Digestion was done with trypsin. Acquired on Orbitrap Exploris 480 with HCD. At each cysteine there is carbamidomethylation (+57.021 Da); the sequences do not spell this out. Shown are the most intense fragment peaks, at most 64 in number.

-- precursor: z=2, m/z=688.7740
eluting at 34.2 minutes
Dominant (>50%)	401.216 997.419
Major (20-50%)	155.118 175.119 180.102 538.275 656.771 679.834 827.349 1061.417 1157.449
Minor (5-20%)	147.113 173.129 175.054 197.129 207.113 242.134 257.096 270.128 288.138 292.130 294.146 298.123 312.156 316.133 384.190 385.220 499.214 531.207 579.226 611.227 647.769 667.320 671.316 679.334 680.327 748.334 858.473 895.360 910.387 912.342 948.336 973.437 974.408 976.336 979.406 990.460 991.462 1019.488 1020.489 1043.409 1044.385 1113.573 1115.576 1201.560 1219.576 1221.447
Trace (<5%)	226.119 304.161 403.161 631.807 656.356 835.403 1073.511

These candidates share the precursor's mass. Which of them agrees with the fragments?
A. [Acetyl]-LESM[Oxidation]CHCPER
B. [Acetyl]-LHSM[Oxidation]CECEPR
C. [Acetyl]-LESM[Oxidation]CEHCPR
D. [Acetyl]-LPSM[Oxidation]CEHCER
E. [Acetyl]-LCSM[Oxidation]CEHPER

Answer: E ([Acetyl]-LCSM[Oxidation]CEHPER). Counting the matched b and y ions gives 6 for A, 5 for B, 3 for C, 4 for D and 12 for E.

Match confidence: 0.85
Interpreted peaks: 175.119: y1 | 288.138: a2 | 298.123: b2-H2O | 304.161: y2 | 316.133: b2 | 384.190: y3-NH3 | 401.216: y3 | 499.214: y8-CH4SO^2 | 531.207: y8^2 | 538.275: y4 | 579.226: y9-CH4SO^2 | 611.227: y9^2 | 656.771: p-CH4SO^2 | 667.320: y5 | 827.349: y6 | 910.387: y7-CH4SO | 912.342: b7-CH4SO | 948.336: a7 | 976.336: b7 | 997.419: y8-CH4SO | 1043.409: y8-H2O | 1044.385: y8-NH3 | 1061.417: y8 | 1157.449: y9-CH4SO | 1221.447: y9